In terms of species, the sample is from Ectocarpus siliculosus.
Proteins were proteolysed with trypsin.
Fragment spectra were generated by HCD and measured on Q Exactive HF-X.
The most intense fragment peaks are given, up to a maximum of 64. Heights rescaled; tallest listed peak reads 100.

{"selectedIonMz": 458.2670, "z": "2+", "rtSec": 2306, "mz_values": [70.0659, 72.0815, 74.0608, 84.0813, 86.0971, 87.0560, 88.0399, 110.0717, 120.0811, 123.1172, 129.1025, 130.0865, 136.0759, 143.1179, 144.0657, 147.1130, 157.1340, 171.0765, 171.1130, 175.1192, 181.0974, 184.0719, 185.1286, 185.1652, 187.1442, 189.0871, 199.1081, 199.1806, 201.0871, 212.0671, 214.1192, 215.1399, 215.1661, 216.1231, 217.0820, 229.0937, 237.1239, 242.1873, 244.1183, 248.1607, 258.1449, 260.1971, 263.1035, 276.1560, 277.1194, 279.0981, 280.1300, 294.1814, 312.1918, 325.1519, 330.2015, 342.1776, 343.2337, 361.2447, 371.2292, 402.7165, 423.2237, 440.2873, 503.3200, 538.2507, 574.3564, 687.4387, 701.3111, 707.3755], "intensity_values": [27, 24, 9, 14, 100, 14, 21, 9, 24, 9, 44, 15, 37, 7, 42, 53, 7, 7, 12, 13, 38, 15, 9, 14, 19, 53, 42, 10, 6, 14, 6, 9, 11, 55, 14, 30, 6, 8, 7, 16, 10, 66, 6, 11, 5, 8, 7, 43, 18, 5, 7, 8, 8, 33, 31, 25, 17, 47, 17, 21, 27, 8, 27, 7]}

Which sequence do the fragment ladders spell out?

The precursor's neutral mass is 914.519 Da, given m/z 458.2670 and charge 2+.

From a start of water plus a proton (19.018), the y ions read from the C-terminal end:
y1 147.1130: +128.0952 = K
y2 248.1607: +101.0477 = T
y3 361.2447: +113.0840 = L/I
y5 503.3200: +142.0753 = a mass that would fit A + A
y6 574.3564: +71.0364 = A
y7 687.4387: +113.0823 = L/I
MH+ exceeds the last y ion by 228.09, corresponding to possibly M + P, or N + N (order not shown)

b series read N-terminus first; origin at a proton (1.007):
b2 229.0937: +228.0864 = possibly M + P, or N + N (order not shown)
b3 342.1776: +113.0839 = L/I

These singly charged ions give only part of the sequence: [228.0864]LA[142.0753]LTK. Each L may be isoleucine.

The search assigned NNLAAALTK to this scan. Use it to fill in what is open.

- NN: calculated 228.086, observed 228.0864
- AA: calculated 142.074, observed 142.0753
The peptide's calculated mass is 914.519 Da.

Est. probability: 99%
Fragment annotation: 74.0608 = imm. T; 84.0813 = imm. K-NH3; 86.0971 = imm. L/I; 87.0560 = a1; 129.1025 = y1-H2O; 130.0865 = y1-NH3; 147.1130 = y1; 212.0671 = b2-NH3; 214.1192 = int AAA; 229.0937 = b2; 248.1607 = y2; 325.1519 = b3-NH3; 342.1776 = b3; 343.2337 = y3-H2O; 361.2447 = y3; 503.3200 = y5; 574.3564 = y6; 687.4387 = y7